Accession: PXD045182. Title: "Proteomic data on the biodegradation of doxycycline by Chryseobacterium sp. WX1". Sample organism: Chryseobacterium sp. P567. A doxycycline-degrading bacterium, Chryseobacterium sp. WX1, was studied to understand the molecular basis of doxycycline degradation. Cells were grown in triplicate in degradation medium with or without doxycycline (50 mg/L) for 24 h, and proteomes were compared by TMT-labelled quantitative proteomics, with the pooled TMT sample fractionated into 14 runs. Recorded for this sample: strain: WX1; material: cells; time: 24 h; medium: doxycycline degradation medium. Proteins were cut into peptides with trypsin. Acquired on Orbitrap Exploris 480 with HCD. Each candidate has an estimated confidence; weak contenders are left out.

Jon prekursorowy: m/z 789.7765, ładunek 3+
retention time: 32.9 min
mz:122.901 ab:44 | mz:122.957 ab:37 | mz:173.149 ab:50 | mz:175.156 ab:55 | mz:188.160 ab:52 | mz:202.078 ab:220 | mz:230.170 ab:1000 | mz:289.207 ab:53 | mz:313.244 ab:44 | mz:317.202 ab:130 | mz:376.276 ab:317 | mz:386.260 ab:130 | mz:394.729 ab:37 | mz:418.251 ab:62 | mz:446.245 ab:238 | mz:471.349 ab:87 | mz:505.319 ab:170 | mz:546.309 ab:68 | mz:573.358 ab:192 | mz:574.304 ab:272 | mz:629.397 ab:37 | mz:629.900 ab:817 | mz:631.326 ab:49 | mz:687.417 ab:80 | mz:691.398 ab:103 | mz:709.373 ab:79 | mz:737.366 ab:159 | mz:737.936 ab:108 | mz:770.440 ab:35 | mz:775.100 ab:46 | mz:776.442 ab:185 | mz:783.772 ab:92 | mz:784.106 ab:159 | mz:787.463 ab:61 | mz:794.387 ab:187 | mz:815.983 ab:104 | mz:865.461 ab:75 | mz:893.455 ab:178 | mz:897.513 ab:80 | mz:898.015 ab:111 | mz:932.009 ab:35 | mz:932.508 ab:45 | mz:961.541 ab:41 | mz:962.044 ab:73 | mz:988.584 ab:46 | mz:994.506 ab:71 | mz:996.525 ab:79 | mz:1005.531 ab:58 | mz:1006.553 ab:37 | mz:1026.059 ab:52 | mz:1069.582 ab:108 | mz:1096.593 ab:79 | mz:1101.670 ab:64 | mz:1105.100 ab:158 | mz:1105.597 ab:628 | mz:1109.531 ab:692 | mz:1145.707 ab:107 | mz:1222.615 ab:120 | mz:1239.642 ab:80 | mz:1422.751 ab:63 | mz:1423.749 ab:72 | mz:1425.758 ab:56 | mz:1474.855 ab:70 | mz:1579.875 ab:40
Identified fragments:
tag ion: 230.170
y6++: 629.900
b8: 1109.531
y1: 376.276
b3: 574.304
b2: 446.245
y5++: 573.358
b5: 794.387
b6: 893.455
y2: 505.319
p-NH3+++: 784.106
b4: 737.366
b1: 317.202
b9: 1222.615
y11++ iso1: 898.015
y8++: 737.936
y5: 1145.707
y10++: 815.983
y3: 691.398
p-H2O+++: 783.772
internal IK[+229.1629]: 471.349
y11++: 897.513
y7++: 687.417
b13++: 996.525
a4: 709.373
a6: 865.461
y12++ iso1: 962.044
b7: 994.506
y8: 1474.855
a3: 546.309
a2: 418.251
a1: 289.207
y13++: 1026.059
b12++ iso1: 932.508
y12++: 961.541
b10: 1579.875
y4++: 394.729
b12++: 932.009
y4-H2O: 770.440
Peptide call: [+229.1629]-SEQYGVTDIK[+229.1629]PWEK[+229.1629]
Match confidence: 50%
Not ruled out: [+229.1629]-SEQYGVTDLK[+229.1629]PWEK[+229.1629] - 50%
Measured neutral mass: 2366.308 Da